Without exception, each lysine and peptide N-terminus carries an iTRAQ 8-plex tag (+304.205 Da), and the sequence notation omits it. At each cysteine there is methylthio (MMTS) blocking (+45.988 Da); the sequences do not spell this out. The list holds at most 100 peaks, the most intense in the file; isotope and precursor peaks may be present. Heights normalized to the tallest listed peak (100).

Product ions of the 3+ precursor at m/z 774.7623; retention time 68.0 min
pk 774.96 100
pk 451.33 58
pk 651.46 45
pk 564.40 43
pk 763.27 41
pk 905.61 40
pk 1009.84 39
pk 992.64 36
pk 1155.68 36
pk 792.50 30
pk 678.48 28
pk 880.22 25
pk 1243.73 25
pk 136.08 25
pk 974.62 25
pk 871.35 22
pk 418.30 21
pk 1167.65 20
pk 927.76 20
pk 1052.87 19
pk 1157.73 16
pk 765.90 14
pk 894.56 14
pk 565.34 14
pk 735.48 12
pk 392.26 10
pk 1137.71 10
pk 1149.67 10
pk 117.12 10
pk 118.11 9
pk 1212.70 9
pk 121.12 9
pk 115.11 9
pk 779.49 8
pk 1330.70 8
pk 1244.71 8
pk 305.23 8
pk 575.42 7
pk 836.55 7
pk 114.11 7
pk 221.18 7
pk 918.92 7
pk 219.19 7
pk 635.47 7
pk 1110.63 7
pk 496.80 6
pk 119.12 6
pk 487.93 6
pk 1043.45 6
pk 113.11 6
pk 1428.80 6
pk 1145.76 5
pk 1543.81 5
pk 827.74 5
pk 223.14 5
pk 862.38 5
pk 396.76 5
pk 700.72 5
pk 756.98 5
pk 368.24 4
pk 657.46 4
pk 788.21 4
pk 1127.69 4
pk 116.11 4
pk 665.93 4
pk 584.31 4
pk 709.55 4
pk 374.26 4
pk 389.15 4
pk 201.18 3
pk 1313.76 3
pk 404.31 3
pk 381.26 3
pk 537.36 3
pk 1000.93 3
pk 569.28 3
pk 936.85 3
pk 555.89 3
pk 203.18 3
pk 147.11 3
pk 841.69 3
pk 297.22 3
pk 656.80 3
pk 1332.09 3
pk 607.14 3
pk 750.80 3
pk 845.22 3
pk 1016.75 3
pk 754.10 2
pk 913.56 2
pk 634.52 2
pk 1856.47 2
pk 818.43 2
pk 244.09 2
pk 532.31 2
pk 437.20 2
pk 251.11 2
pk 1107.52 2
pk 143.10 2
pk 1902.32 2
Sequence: LFIGGLSYGTDDQSLK
Confidence: very high
Elemental formula: C91[13C]14H168N24[15N]2O32
Precursor error: -3.3 ppm
Intensity explained: 58%
Bond coverage: 14 of 15
Measured neutral mass: 2321.265 Da
Peak labels:
451.33  y1
564.40  y2
651.46  y3
779.49  y4
894.56  y5
1110.63  y7
555.89  y7^2
1167.65  y8
584.31  y8^2
1330.70  y9
665.93  y9^2
709.55  y10^2
765.90  y11^2
418.30  b1
678.48  b3
735.48  b4
792.50  b5
396.76  b5^2
905.61  b6
992.64  b7
1155.68  b8
1212.70  b9
607.14  b9^2
1313.76  b10
1428.80  b11
1543.81  b12
836.55  b13^2
880.22  b14^2
634.52  y3-17
1149.67  y8-18
575.42  y8-18^2
756.98  y11-18^2
974.62  b7-18
1137.71  b8-18
569.28  b8-18^2
763.27  b12-18^2
827.74  b13-18^2
927.76  b15-18^2
537.36  a2
136.08  immonium Y

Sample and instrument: The origin of the sample is Vitis vinifera. The study examines how RNAi knockdown of the grape ASR gene VvMSA affects the nuclear proteome of embryogenic cells. Nuclear proteins from wild-type and VvMSA-RNAi cells, four biological replicates each, were split into three sequential extraction fractions. Each fraction set was compared by iTRAQ 8-plex after SCX peptide fractionation. Sample conditions: strain: 41B embryogenic cell line; material: nuclei of embryogenic suspension cells; medium: half-strength MS medium with glycerol, maltose and naphthoxyacetic acid; extract: NaCl fraction (nucleosolic proteins); itraq mix: wild type (4 channels) and VvMSA-RNAi (4 channels). Digestion was done with trypsin. Source instrument: LTQ Orbitrap Velos. Fragment tolerance: 0.5 m/z.